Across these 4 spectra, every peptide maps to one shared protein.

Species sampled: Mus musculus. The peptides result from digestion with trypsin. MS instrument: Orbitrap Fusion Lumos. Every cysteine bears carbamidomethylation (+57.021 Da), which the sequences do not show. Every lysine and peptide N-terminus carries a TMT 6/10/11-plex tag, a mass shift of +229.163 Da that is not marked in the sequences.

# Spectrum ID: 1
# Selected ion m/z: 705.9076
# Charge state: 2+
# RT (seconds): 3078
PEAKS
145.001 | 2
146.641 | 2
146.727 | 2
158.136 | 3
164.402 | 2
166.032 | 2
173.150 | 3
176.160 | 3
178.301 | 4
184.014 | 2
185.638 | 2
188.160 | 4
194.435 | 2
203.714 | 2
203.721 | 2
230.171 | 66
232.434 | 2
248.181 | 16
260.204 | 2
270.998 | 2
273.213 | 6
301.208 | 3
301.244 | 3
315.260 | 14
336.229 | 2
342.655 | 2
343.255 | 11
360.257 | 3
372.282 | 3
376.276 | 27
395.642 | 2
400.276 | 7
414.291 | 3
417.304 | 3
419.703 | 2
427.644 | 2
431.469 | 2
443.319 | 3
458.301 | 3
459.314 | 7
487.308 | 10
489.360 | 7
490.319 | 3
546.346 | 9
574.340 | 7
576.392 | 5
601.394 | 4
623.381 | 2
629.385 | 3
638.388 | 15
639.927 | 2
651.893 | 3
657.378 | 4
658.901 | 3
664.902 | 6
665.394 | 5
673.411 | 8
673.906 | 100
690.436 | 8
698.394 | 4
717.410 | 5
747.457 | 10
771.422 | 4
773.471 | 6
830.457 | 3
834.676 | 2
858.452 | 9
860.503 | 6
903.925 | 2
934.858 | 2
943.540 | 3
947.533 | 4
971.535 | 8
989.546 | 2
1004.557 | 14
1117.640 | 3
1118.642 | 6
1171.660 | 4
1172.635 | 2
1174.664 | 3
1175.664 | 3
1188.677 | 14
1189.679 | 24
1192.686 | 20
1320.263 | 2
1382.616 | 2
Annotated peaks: y1 at 376.276 | y2 at 489.360 | y3 at 576.392 | y4 at 690.436 | b1 at 343.255 | b2 at 400.276 | b3 at 487.308 | b4 at 574.340 | y4-NH3 at 673.411 | y5-CH4SO at 773.471 | y6-CH4SO at 860.503 | y7-CH4SO at 947.533 | y8-CH4SO at 1004.557 | b5-CH4SO at 657.378 | b6-CH4SO at 771.422 | b7-CH4SO at 858.452 | b8-CH4SO at 971.535 | a1 at 315.260 | a2 at 372.282 | a3 at 459.314 | a4 at 546.346 | p-CH4SO++ at 673.906 | intact tag at 230.171
Possible sequences:
1. LGSSM[+15.9949]NSIK - 99%

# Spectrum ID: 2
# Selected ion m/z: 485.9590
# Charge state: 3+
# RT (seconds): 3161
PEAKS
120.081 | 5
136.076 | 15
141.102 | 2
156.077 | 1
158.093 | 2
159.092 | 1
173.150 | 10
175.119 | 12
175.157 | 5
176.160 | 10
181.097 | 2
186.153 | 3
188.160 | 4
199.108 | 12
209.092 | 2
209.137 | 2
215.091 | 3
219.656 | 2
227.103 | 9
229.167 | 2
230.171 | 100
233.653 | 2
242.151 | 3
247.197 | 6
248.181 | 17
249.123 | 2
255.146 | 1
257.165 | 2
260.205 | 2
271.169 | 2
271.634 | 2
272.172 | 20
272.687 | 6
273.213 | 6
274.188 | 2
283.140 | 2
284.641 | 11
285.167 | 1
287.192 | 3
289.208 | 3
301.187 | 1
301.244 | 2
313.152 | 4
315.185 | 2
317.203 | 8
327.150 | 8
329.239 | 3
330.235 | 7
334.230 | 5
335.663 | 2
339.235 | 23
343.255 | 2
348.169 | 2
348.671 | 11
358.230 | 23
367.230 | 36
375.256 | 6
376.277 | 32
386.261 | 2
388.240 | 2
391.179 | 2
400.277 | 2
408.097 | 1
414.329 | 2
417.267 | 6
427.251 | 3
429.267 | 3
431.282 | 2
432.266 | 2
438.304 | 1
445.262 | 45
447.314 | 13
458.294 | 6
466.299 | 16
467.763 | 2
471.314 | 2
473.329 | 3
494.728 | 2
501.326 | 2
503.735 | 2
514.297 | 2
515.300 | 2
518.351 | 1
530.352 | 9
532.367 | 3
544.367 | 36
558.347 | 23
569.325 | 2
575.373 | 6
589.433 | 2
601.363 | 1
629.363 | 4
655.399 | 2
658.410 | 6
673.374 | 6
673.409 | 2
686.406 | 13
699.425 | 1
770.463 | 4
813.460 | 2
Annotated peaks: y1 at 376.277 | y2 at 447.314 | y3 at 544.367 | y3++ at 272.687 | y4 at 673.409 | y5 at 770.463 | b1 at 317.203 | b2 at 445.262 | b3 at 558.347 | b4 at 686.406 | y4-H2O at 655.399 | b2-H2O at 427.251 | a1 at 289.208 | a2 at 417.267 | a3 at 530.352 | a4 at 658.410 | intact tag at 230.171
Possible sequences:
1. SQLQPEPAK - 99%

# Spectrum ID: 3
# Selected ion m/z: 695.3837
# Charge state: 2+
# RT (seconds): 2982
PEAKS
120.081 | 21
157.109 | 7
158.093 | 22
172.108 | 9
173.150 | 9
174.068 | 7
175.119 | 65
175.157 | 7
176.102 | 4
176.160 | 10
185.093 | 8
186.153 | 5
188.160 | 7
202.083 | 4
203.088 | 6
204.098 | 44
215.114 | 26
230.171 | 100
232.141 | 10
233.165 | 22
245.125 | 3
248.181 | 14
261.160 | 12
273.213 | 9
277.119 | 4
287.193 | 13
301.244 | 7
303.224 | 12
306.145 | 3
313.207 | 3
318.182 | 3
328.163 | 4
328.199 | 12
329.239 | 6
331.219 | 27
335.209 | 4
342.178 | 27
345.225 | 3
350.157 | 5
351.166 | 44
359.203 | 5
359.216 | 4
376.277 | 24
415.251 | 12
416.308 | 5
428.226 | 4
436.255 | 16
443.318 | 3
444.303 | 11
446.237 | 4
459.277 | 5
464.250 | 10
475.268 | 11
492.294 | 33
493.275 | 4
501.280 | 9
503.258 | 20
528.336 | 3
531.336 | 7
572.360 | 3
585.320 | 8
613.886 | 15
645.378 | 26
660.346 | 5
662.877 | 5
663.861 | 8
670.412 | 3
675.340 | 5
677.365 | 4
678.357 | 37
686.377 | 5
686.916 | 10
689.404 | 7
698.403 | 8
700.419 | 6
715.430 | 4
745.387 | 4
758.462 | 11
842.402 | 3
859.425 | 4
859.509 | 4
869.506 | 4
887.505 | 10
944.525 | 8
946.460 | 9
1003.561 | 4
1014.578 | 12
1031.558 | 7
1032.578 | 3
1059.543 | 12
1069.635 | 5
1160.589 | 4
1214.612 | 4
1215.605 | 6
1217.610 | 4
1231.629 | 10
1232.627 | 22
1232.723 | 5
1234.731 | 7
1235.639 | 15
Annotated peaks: y1 at 175.119 | y3 at 359.203 | y4 at 446.237 | y5 at 503.258 | y7 at 745.387 | y8 at 859.425 | y9 at 946.460 | y10 at 1059.543 | b1 at 331.219 | b2 at 444.303 | b3 at 531.336 | b4 at 645.378 | b5 at 758.462 | b6 at 887.505 | b7 at 944.525 | b8 at 1031.558 | y1-H2O at 157.109 | y1-NH3 at 158.093 | y2-NH3 at 245.125 | y3-NH3 at 342.178 | y4-H2O at 428.226 | y8-NH3 at 842.402 | a1 at 303.224 | a2 at 416.308 | a6 at 859.509 | a8 at 1003.561 | p-H2O++ at 686.377 | intact tag at 230.171
Possible sequences:
1. TISNLEGSPSR - 99%

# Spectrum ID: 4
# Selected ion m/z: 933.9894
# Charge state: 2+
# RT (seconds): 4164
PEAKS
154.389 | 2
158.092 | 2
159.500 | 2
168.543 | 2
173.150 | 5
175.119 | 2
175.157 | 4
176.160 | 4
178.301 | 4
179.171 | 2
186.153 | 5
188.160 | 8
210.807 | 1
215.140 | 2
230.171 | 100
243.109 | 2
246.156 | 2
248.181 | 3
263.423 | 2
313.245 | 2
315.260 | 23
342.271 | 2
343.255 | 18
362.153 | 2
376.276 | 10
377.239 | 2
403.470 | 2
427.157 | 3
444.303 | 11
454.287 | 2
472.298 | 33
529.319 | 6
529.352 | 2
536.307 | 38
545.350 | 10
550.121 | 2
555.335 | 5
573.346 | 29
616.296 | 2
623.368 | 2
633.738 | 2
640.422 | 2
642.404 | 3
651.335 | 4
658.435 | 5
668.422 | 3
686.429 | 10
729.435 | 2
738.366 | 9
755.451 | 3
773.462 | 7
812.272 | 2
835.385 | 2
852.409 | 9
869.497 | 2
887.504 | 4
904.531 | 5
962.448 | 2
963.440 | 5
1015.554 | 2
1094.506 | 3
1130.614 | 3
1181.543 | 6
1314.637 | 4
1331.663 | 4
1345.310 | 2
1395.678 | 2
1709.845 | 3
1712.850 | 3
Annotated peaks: y1 at 376.276 | y2 at 536.307 | y3 at 651.335 | y4 at 738.366 | y5 at 852.409 | y7 at 1094.506 | y8 at 1181.543 | y10 at 1395.678 | b1 at 343.255 | b2 at 472.298 | b3 at 573.346 | b4 at 686.429 | b5 at 773.462 | b6 at 887.504 | b7 at 1015.554 | b10 at 1331.663 | y5-NH3 at 835.385 | y6-NH3 at 963.440 | b2-H2O at 454.287 | b3-H2O at 555.335 | b4-H2O at 668.422 | b5-H2O at 755.451 | b6-H2O at 869.497 | b10-NH3 at 1314.637 | a1 at 315.260 | a2 at 444.303 | a3 at 545.350 | a4 at 658.435 | int TL at 215.140 | int NQ at 243.109 | intact tag at 230.171
Possible sequences:
1. LETLSNQNSDCK - 99%

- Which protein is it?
  ERC protein 2 (Erc2, Q6PH08).

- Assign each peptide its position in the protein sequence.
  TISNLEGSPSR (7-17), LGSSMNSIK (175-183), SQLQPEPAK (364-372), LETLSNQNSDCK (457-468).

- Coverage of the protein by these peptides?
  4% of the protein: 41 of 957 residues.